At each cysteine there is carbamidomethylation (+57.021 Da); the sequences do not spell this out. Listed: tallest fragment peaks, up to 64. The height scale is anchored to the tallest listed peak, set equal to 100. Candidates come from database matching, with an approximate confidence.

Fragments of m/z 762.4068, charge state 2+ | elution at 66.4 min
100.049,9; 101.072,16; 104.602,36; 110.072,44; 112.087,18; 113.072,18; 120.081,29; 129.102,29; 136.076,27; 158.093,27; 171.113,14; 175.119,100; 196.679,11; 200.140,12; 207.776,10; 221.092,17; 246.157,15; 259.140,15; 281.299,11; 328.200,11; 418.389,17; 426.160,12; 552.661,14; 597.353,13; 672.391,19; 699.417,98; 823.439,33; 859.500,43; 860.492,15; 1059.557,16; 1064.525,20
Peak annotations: 175.12 y_1+ | 823.44 y_7+ | 221.09 b_2+ | 1064.53 b_9+ | 158.09 y_1-NH3+ | 259.14 y_2-NH3+ | 1059.56 y_9-NH3+ | 171.11 int. GL | 110.07 H immonium | 112.09 R-NH3 immonium | 136.08 Y immonium
Proposed peptides:
1. YGLNPRPEHIATR | 90%
Mods: none; Share of listed intensity explained: 43%; Cleavages seen: 4 of 12; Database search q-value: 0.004; Species: Bordetella bronchiseptica; Precursor neutral mass: 1522.799 Da

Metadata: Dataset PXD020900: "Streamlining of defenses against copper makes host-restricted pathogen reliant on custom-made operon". Species sampled: Bordetella bronchiseptica. Conditions of this sample: material: cells; medium: Stainer-Scholte medium. The protease used was trypsin. Instrument used: Q Exactive.